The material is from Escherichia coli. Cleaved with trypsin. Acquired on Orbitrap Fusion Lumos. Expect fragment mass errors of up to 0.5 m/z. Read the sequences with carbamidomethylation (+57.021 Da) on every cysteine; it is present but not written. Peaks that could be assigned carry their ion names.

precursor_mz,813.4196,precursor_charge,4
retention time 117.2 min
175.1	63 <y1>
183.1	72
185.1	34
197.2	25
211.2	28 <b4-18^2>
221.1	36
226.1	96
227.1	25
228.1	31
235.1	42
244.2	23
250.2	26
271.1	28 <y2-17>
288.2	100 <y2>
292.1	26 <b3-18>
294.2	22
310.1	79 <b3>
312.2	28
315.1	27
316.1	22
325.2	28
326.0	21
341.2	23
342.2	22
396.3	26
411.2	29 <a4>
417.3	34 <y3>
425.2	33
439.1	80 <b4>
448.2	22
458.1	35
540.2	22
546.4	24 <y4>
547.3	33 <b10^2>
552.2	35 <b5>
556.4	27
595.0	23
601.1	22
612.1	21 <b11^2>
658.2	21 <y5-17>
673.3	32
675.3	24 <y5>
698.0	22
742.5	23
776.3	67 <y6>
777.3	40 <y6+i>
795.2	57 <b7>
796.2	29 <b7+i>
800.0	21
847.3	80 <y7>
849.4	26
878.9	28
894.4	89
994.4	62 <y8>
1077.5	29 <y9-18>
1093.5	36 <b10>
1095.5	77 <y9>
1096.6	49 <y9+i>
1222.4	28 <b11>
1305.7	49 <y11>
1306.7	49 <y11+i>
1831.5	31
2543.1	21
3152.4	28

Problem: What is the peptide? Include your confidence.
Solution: {"GDHELNEVKAEKLPQVASPLTFATEEEIR": "very high"}

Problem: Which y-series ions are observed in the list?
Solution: y1, y2, y3, y4, y5, y6, y7, y8, y9 and y11.

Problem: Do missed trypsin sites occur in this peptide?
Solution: 2 in total, after K9 and K12.